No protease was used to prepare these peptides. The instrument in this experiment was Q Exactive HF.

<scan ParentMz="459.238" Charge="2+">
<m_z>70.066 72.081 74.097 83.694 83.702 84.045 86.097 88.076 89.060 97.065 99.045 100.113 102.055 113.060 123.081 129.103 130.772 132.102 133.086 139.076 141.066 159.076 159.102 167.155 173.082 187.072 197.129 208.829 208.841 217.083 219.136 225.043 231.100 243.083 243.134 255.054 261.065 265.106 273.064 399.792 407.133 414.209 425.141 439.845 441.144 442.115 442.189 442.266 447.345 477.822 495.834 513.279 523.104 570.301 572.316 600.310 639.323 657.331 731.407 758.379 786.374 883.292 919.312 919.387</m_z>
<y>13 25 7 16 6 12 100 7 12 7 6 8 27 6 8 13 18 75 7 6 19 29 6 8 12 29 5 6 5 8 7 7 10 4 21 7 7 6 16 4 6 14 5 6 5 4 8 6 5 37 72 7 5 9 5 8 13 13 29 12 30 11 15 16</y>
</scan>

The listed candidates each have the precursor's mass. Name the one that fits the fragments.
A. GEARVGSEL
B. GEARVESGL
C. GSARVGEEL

A = GEARVGSEL. b and y ion matches: 8 for A, 6 for B and 3 for C.

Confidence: almost certain
Ion assignments: 72.081 is V immonium, 84.045 is E-H2O immonium, 86.097 is L/I immonium, 102.055 is E immonium, 132.102 is y1, 159.076 is a2, 187.072 is b2, 217.083 is internal SE, 243.134 is y2-H2O, 414.209 is b4, 513.279 is b5, 570.301 is b6, 639.323 is b7-H2O, 657.331 is b7, 731.407 is y7, 758.379 is a8, 786.374 is b8